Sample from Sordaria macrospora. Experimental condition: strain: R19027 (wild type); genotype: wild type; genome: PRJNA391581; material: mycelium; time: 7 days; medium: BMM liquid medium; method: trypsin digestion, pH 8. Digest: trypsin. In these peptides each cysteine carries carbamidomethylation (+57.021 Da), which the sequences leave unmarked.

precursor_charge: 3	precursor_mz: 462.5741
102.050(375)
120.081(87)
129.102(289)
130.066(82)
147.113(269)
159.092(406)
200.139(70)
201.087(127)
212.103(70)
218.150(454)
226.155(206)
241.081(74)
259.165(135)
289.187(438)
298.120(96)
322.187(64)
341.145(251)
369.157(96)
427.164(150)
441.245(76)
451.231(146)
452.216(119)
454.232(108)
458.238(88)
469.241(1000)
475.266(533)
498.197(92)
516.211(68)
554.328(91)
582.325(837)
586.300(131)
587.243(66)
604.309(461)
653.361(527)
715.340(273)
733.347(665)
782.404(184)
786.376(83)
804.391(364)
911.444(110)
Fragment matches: {"y1 +K": 147.11, "y2 +A": 218.15, "y3 +A": 289.19, "y4 +W": 475.27, "y5 +E": 604.31, "y6 +E": 733.35, "y7 +A": 804.39, "b2 +KP": 226.16, "b4 +NE": 469.24, "b5 +L": 582.33, "b6 +A": 653.36, "b7 +E": 782.40, "b8 +E": 911.44, "y1-H2O": 129.10, "y2-H2O": 200.14, "y4-NH3": 458.24, "y5-H2O": 586.30, "y6-H2O": 715.34, "y7-H2O": 786.38, "b3-H2O": 322.19, "b4-H2O": 451.23, "b4-NH3": 452.22, "a4": 441.25, "a5": 554.33, "internal AE": 201.09, "internal PN": 212.10, "internal PNE": 341.15, "internal PNEL": 454.23, "internal AEEW": 516.21, "imm W": 159.09}
Candidate: KPNELAEEWAAK
How sure: 99%
Other contenders: none found
PTMs: none; Calculated mass: 1384.6987 Da; Precursor error: +1.3 ppm; Bond coverage: 9 of 11; From protein: arginine--tRNA ligase (SMACR_08028, A0A8S8ZRE2); Taxon: Sordaria macrospora; Measured neutral mass: 1384.700 Da; Residues the ladder does not order: K1-P2, N3-E4